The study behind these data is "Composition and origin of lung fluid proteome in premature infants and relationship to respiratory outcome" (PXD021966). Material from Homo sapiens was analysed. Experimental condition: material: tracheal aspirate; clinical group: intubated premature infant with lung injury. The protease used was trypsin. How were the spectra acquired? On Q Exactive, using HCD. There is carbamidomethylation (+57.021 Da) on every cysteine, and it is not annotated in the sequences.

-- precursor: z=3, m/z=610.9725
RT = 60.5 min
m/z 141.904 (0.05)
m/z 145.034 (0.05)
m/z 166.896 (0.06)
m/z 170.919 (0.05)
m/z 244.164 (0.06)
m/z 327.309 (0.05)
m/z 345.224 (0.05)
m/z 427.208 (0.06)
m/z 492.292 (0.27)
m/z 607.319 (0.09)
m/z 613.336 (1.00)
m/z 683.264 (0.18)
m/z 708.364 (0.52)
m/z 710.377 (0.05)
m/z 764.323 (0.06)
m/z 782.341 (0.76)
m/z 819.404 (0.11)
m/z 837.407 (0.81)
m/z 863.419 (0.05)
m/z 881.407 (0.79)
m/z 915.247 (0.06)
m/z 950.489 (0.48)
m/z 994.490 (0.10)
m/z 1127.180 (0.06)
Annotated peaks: 345.224 y(3) +GLR | 492.292 y(4) +F | 607.319 y(5) +D | 708.364 y(6) +T | 837.407 y(7) +E | 950.489 y(8) +I | 782.341 b(8) | 881.407 b(9) +V | 994.490 b(10) +I | 819.404 y(7)-H2O | 764.323 b(8)-H2O
Top hit: ASQHGSDVVIETDFGLR
Est. probability: 99%
Chemical formula: C78H123N23O28; Theoretical neutral mass: 1829.8908 Da; Precursor mass error: +2.7 ppm; Explained intensity: 70%; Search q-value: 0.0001; Protein match: IgGFc-binding protein (FCGBP, Q9Y6R7); Order not fixed by the main ion series: A1-V8, G15-R17